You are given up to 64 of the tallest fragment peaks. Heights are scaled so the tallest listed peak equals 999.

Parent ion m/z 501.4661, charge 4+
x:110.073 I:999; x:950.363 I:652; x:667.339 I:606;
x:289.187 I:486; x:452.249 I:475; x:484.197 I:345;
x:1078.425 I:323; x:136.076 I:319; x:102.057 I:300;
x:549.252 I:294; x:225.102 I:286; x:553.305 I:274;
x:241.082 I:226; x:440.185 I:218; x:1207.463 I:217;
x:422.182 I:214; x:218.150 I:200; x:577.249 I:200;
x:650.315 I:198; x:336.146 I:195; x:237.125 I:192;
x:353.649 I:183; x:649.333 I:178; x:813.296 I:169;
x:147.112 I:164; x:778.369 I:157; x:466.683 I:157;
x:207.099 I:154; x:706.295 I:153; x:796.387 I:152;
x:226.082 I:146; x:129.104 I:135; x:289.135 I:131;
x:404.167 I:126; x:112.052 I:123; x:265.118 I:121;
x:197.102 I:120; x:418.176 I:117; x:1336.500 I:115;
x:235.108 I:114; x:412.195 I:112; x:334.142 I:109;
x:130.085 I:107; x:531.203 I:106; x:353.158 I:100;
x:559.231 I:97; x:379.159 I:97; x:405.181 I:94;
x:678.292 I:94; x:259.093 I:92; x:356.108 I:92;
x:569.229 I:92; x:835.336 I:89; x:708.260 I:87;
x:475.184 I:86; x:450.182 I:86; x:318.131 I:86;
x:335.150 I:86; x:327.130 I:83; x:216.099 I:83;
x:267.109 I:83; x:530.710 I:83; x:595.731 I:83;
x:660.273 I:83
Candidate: HSQSHEEDQEENTYAAK (99%)
Calculated mass: 2001.8300 Da | Precursor error: +2.6 ppm | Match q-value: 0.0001 | Stretches of unproven order: H1-S2
Peaks accounted for: 110.073 (H immonium), 950.363 (b8), 667.339 (y6), 289.187 (y3), 452.249 (y4), 484.197 (b12^3), 1078.425 (b9), 136.076 (Y immonium), 102.057 (E immonium), 549.252 (a5), 225.102 (b2), 553.305 (y5), 241.082 (int EE-H2O), 440.185 (b4), 1207.463 (b10), 422.182 (b4-H2O), 218.150 (y2), 577.249 (b5), 650.315 (y6-NH3), 237.125 (int TY-CO), 353.649 (b6^2), 649.333 (y6-H2O), 147.112 (y1), 778.369 (y7-H2O), 466.683 (b8-H2O^2), 706.295 (b6), 796.387 (y7), 129.104 (y1-H2O), 265.118 (int TY), 197.102 (a2), 418.176 (b7^2), 1336.500 (b11), 235.108 (int YA), 412.195 (a4), 130.085 (y1-NH3), 531.203 (b9-NH3^2), 353.158 (b3), 559.231 (b5-H2O), 379.159 (int NTY), 259.093 (int EE), 835.336 (b7), 335.150 (b3-H2O), 216.099 (int SQ), 267.109 (int HE), 530.710 (b9-H2O^2), 595.731 (b10-NH3^2)

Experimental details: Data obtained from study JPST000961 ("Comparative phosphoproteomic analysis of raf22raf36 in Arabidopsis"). organism=Arabidopsis thaliana. The enzyme used for digestion was trypsin. These spectra were measured on TripleTOF 5600.